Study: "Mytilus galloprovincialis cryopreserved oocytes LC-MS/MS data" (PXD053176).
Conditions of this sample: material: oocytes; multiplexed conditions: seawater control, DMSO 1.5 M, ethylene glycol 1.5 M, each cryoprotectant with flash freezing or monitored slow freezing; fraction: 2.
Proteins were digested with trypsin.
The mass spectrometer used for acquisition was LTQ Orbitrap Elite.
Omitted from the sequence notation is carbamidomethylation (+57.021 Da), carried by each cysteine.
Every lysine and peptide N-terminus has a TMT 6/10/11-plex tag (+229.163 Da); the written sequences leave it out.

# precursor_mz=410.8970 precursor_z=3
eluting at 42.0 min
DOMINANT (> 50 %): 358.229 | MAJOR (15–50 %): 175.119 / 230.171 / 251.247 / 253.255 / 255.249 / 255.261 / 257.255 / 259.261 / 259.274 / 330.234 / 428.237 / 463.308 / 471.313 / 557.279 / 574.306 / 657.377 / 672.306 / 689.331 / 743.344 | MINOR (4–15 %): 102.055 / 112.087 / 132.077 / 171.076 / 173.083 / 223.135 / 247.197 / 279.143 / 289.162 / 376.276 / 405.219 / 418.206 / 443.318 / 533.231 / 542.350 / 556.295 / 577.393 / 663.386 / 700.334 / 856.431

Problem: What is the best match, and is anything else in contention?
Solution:
  QLAN(deam)ENRR - high, 99%

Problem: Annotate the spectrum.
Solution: {"b1": 358.229, "y1": 175.119, "whole tag": 230.171, "y4": 574.306, "a1": 330.234, "b2": 471.313, "y5-NH3": 672.306, "y3-NH3": 428.237, "y4-NH3": 557.279, "y5": 689.331, "y6-NH3": 743.344, "b4": 657.377, "y3++": 223.135, "imm R-NH3": 112.087, "b3": 542.350, "a2": 443.318, "y7-NH3": 856.431, "imm E": 102.055, "prec-NH3+++": 405.219, "y4-NH3++": 279.143, "y4-H2O": 556.295}